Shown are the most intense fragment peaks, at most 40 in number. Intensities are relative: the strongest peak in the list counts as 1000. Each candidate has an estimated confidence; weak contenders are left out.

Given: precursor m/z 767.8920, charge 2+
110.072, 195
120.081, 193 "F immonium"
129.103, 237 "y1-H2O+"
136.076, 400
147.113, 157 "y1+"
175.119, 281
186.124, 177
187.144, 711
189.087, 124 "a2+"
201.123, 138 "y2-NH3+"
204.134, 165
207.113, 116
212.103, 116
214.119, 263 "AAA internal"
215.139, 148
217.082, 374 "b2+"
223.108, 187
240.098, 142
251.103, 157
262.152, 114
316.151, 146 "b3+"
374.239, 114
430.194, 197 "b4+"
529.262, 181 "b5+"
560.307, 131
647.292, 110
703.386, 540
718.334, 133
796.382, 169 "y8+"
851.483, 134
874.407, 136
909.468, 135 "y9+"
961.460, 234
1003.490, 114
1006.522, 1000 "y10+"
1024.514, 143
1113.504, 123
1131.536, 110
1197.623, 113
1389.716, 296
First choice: SEVNVPLSFSDAAAK
Confidence: 99%
Calculated monoisotopic mass: 1533.7675 Da
Precursor mass error: +1.3 ppm
Share of listed intensity explained: 38%
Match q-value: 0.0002
Source protein: Iron-sulfur cluster insertion protein ErpA (erpA, Q9KU96)
Residues: 2-16

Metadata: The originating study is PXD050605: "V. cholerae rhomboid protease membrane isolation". Organism of origin: Vibrio cholerae O1 biovar El Tor str. N16961. Sample details: strain: N16961; material: membrane fraction; fraction: gel band 10. Proteolytic enzyme: trypsin. The measurements were made on Orbitrap Fusion Lumos.